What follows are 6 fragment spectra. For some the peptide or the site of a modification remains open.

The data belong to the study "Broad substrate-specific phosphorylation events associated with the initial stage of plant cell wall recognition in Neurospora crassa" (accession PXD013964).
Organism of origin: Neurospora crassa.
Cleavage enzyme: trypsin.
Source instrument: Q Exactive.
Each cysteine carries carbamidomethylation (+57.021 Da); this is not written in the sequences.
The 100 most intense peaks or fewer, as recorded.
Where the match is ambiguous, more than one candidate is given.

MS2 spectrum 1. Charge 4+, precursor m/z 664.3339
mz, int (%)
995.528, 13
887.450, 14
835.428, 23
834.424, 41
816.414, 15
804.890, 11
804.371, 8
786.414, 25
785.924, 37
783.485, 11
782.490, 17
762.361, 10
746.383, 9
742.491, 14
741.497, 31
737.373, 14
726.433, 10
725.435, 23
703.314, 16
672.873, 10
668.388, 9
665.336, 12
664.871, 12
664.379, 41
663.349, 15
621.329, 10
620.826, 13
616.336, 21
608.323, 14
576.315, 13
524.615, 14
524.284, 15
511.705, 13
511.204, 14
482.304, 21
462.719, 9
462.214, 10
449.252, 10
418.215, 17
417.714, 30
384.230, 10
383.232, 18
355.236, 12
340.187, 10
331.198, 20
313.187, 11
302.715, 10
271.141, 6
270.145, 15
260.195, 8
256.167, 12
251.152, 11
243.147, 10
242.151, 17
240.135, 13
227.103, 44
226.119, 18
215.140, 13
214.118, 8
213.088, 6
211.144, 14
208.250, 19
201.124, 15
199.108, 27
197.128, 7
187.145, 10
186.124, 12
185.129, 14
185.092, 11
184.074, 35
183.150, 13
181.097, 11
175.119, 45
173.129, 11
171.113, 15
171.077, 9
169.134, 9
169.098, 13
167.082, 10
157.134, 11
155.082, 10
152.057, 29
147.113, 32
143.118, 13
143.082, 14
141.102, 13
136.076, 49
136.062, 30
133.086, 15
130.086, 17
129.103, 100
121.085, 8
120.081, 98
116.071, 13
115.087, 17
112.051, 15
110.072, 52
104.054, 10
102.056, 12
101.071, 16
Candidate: KLTDY(ph)KSSPHVEAAVIPETTSTAK at M+1, probability 0.75 / KLTDYKSS(ph)PHVEAAVIPETTSTAK at M+1, probability 0.05
The fragments leave the site open.
Measured neutral mass: 2653.306 Da (M+1 peak)
Assigned peaks (best match): 129.103 y1-H2O, 110.072 Imm-H, 136.076 Imm-Y, 834.424 y8, 147.113 y1, 417.714 y8²⁺, 835.428 y8 13C, 130.086 y1-NH3, 418.215 y8²⁺ 13C, 816.414 y8-H2O, 201.124 y2-NH3, 608.323 y6, 737.373 y7, 102.056 Imm-E, 804.371 b14²⁺

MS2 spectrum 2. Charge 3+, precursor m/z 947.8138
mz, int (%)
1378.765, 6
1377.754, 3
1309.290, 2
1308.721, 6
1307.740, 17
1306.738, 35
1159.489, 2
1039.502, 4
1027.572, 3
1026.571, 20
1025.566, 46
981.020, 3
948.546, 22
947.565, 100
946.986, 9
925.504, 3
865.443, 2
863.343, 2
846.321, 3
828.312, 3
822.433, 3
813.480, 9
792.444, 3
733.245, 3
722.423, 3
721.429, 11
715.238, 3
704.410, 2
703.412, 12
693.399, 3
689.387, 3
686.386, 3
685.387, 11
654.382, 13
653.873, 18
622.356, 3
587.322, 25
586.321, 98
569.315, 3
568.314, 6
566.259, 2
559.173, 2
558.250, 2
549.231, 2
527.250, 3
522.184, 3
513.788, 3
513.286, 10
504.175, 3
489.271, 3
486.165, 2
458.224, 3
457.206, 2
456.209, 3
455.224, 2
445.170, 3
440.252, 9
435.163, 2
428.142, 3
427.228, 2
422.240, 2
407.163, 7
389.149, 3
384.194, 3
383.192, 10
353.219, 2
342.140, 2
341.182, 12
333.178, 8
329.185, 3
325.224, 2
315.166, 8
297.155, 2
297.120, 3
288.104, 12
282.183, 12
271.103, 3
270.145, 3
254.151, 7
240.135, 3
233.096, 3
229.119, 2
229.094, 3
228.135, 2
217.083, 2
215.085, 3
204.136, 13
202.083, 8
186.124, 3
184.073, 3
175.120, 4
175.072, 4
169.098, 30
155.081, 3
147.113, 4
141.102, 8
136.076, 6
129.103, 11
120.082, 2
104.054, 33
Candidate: SSMTDNNLQANSSLAPALPDKVPGVEGK at M+1, probability 0.95
Cleavages seen: 15 of 27; Measured neutral mass: 2840.420 Da (M+1 peak); Stretches of unproven order: M3-T4, N6-L8, A10-L14, P16-L18, P19-D20, G24-V25
Assigned peaks: 586.321 y6, 1025.566 y10, 1306.738 y13, 104.054 Imm-M, 169.098 internal AP, 587.322 y6 13C, 1026.571 y10 13C, 653.873 y13²⁺, 1307.740 y13 13C, 204.136 y2, 341.182 internal PDK, 282.183 internal LAP, 288.104 b3-H2O, 129.103 y1-H2O, 685.387 y7, 383.192 internal PGVE, 513.286 y10²⁺, 440.252 internal PDKV, 813.480 y8, 141.102 internal AP-CO, 333.178 y3, 315.166 y3-H2O, 202.083 internal NS, 407.163 b4, 254.151 internal VPG, 1378.765 y14 13C, 568.314 y6-H2O, 175.072 b2, 147.113 y1, 186.124 y2-H2O, 1377.754 y14, 233.096 internal MT, 229.094 internal NN, 622.356 internal PALPDK, 489.271 y5, 733.245 b7-NH3, 384.194 internal PGVE 13C, 1027.572 y10 13C2, 240.135 internal APA, 689.387 y14²⁺, 925.504 y19²⁺, 155.081 internal PG, 569.315 y6-H2O 13C, 389.149 b4-H2O, 215.085 internal MT-H2O, 686.386 y7 13C, 846.321 b8-NH3, 445.170 internal TDNN, 504.175 b5-H2O, 513.788 y10²⁺ 13C, 981.020 y20-NH3²⁺, 184.073 internal NS-H2O, 522.184 b5, 457.206 internal DNNL, 1159.489 b11-NH3, 217.083 internal TD, 863.343 b8, 229.119 internal VE, 353.219 internal LAPA, 228.135 internal NL, 325.224 internal KVP, 427.228 internal NLQA

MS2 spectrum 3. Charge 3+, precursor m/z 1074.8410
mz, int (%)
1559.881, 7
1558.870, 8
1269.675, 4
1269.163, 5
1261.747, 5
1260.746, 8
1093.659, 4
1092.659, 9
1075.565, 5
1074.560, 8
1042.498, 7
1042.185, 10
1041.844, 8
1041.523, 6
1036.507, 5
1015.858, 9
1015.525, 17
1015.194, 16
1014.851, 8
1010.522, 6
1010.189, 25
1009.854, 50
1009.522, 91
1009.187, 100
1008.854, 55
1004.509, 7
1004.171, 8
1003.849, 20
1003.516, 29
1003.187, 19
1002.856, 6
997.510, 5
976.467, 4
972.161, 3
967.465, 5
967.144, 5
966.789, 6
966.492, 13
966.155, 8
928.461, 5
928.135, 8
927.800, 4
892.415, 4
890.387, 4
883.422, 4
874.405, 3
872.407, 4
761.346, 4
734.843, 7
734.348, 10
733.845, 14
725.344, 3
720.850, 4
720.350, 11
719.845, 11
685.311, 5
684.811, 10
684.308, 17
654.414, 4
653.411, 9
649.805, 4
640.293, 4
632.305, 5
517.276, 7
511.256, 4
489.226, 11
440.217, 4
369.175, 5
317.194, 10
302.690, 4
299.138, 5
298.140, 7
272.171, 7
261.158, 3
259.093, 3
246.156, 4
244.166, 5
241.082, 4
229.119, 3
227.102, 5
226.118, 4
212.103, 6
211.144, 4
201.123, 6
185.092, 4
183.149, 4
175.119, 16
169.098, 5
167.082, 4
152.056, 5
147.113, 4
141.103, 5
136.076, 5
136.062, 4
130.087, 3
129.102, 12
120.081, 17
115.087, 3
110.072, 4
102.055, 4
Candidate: NSMRPATES(ph)REGS(ph)VPNSPAPSAALPVGRPK at M+2, probability 0.30 / NSMRPAT(ph)ESREGS(ph)VPNSPAPSAALPVGRPK at M+2, probability 0.25 / NSMRPATES(ph)REGSVPNS(ph)PAPSAALPVGRPK at M+2, probability 0.10 / NSMRPAT(ph)ESREGSVPNS(ph)PAPSAALPVGRPK at M+2, probability 0.10
The fragments leave the site open.
Measured neutral mass: 3221.501 Da (M+2 peak)
Assigned peaks (best match): 129.102 y1-H2O, 489.226 b4, 653.411 y6, 1092.659 y11, 1260.746 y13, 1558.870 y16, 1559.881 y16 13C, 1041.523 prec-H3PO4³⁺, 1261.747 y13 13C, 244.166 y2, 147.113 y1, 102.055 Imm-E, 1093.659 y11 13C, 649.805 b12-H3PO4²⁺, 654.414 y6 13C, 640.293 b6-NH3, 130.087 y1-NH3

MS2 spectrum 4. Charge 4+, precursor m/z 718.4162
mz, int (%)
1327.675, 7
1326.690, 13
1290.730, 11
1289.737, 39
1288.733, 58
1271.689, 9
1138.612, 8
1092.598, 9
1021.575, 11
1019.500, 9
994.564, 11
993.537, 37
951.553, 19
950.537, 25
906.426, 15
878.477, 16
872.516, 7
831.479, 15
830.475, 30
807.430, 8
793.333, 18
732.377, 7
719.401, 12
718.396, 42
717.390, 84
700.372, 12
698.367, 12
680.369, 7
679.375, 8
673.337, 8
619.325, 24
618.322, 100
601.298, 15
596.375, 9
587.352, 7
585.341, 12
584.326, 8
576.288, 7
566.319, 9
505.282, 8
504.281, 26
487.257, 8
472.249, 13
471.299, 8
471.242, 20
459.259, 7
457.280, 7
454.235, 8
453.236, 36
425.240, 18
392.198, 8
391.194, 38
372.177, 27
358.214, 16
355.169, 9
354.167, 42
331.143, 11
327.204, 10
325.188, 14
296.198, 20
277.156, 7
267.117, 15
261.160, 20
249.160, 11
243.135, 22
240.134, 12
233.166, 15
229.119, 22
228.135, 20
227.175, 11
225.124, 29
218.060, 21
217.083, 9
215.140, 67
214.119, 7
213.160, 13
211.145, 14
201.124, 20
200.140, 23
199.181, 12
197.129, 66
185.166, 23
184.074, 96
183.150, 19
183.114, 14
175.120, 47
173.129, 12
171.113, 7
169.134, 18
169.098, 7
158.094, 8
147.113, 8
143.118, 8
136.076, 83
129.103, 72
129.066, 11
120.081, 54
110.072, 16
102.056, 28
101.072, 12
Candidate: EIEVINPLFLLTAKPVVYLVNLSER at M+1, probability 0.98
Cleavages seen: 13 of 24; Measured neutral mass: 2869.636 Da (M+1 peak); Stretches of unproven order: E1-I2, P7-K14, P15-V16, L19-V20, S23-E24
Assigned peaks: 618.322 y5, 136.076 Imm-Y, 215.140 a2, 197.129 internal PV, 1288.733 y11, 120.081 Imm-F, 175.120 y1, 354.167 b3-H2O, 1289.737 y11 13C, 391.194 y3, 993.537 y8, 453.236 b4-H2O, 830.475 y7, 225.124 b2-H2O, 102.056 a1, 372.177 b3, 504.281 y4, 619.325 y5 13C, 185.166 internal VI-CO, 200.140 internal AK, 229.119 internal EV, 243.135 b2, 228.135 internal IN, 201.124 internal LS, 261.160 internal LF, 471.242 b4, 296.198 internal PVV, 183.150 internal PL-CO, 169.134 internal PV-CO, 358.214 internal PLF, 601.298 y5-NH3, 233.166 internal LF-CO, 831.479 y7 13C, 211.145 internal PL, 183.114 internal LS-H2O, 325.188 internal INP, 213.160 internal VI, 472.249 b4 13C, 173.129 internal LS-CO, 700.372 y6-NH3, 698.367 b6, 199.181 internal LL-CO, 249.160 internal YL-CO, 1290.730 y11 13C2, 227.175 internal LL, 327.204 internal VIN, 1271.689 y11-NH3, 1092.598 y9, 217.083 internal SE, 566.319 b5-H2O, 355.169 b3-H2O 13C, 392.198 y3 13C, 505.282 y4 13C, 158.094 y1-NH3, 454.235 b4-H2O 13C, 584.326 b5, 471.299 internal PLFL, 487.257 y4-NH3, 214.119 internal VN, 277.156 internal YL, 459.259 internal PVVY, 680.369 b6-H2O

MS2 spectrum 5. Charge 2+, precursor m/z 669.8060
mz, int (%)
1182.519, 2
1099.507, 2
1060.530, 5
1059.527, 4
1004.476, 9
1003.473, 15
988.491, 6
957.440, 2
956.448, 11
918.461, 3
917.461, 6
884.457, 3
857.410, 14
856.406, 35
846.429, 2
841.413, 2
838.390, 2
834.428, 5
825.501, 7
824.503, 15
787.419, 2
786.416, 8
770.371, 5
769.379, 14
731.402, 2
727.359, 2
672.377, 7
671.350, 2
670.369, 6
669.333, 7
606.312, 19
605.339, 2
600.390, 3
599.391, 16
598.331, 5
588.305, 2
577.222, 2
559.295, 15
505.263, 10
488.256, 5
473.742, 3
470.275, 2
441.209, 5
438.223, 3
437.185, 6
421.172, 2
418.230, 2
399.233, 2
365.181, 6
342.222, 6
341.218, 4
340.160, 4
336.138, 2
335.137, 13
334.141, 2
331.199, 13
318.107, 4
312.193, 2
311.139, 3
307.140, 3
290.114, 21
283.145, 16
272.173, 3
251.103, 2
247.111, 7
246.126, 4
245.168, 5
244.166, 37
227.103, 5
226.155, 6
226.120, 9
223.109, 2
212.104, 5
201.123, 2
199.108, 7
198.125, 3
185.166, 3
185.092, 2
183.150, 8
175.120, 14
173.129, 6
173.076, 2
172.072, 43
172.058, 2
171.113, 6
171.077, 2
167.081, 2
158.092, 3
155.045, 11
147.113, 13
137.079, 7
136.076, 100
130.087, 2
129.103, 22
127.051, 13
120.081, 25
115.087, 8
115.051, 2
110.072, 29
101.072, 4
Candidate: GNYFSYTSSSPK at M+1, probability 0.99
Cleavages seen: 10 of 11; Measured neutral mass: 1337.597 Da (M+1 peak); Stretches of unproven order: G1-N2
Assigned peaks: 136.076 Imm-Y, 172.072 b2, 244.166 y2, 856.406 y8, 120.081 Imm-F, 129.103 y1-H2O, 606.312 y6, 283.145 internal YF-CO, 1003.473 y9, 857.410 y8 13C, 769.379 y7, 335.137 b3, 147.113 y1, 331.199 y3, 155.045 b2-NH3, 505.263 y5, 1004.476 y9 13C, 137.079 Imm-Y 13C, 226.155 y2-H2O, 245.168 y2 13C, 318.107 b3-NH3, 307.140 a3, 311.139 internal YF, 223.109 internal SY-CO, 251.103 internal SY, 167.081 internal SP-H2O, 418.230 y4, 838.390 y8-H2O, 130.087 y1-NH3, 588.305 y6-H2O, 173.076 b2 13C, 336.138 b3 13C, 185.092 internal SP

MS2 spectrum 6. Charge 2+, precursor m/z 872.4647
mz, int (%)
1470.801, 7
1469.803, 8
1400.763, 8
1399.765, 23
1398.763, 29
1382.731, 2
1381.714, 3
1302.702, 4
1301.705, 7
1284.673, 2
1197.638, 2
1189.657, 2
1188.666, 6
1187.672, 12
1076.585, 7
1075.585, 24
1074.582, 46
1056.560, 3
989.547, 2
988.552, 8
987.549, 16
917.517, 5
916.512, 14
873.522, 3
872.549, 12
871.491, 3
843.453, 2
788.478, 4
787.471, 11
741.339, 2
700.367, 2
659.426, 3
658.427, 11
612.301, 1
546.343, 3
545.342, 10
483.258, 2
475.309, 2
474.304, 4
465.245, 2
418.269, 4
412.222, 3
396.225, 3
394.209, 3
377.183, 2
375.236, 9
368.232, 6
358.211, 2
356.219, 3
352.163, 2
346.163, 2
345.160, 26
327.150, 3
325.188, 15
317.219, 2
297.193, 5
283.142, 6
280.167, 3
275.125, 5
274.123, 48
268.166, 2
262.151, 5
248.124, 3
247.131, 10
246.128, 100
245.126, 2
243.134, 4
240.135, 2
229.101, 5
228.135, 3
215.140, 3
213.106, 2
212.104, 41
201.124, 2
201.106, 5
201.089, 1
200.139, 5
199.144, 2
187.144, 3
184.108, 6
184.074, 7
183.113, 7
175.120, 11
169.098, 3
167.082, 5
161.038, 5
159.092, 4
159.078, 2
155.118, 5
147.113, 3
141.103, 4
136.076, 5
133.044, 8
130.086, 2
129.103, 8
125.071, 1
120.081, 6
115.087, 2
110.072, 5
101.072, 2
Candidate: CIAPNISAEEIAVLSR at M+1, probability 0.99
Cleavages seen: 14 of 15; Measured neutral mass: 1742.915 Da (M+1 peak); Stretches of unproven order: C1-I2
Assigned peaks: 246.128 a2, 274.123 b2, 1074.582 y10, 212.104 internal PN, 1398.763 y13, 345.160 b3, 1075.585 y10 13C, 1399.765 y13 13C, 987.549 y9, 325.188 internal PNI, 916.512 y8, 1187.672 y11, 787.471 y7, 175.120 y1, 658.427 y6, 247.131 a2 13C, 545.342 y5, 375.236 y3, 1469.803 y14, 133.044 a1, 988.552 y9 13C, 1400.763 y13 13C2, 183.113 internal IS-H2O, 1076.585 y10 13C2, 1301.705 y12, 1470.801 y14 13C, 1188.666 y11 13C, 283.142 internal APN, 184.108 internal PN-CO, 275.125 b2 13C, 917.517 y8 13C, 262.151 y2, 200.139 internal NI-CO, 474.304 y4, 141.103 internal AP-CO, 243.134 internal EI, 788.478 y7 13C, 1302.702 y12 13C, 412.222 internal PNIS, 169.098 internal AP, 327.150 b3-H2O, 659.426 y6 13C, 215.140 internal EI-CO, 396.225 internal IAPN, 228.135 internal NI, 546.343 y5 13C, 213.106 internal PN 13C, 483.258 internal PNISA, 201.124 internal IS, 346.163 b3 13C, 475.309 y4 13C, 245.126 y2-NH3, 1284.673 y12-NH3, 989.547 y9 13C2, 358.211 y3-NH3, 159.078 internal SA, 201.089 internal AE, 612.301 internal PNISAE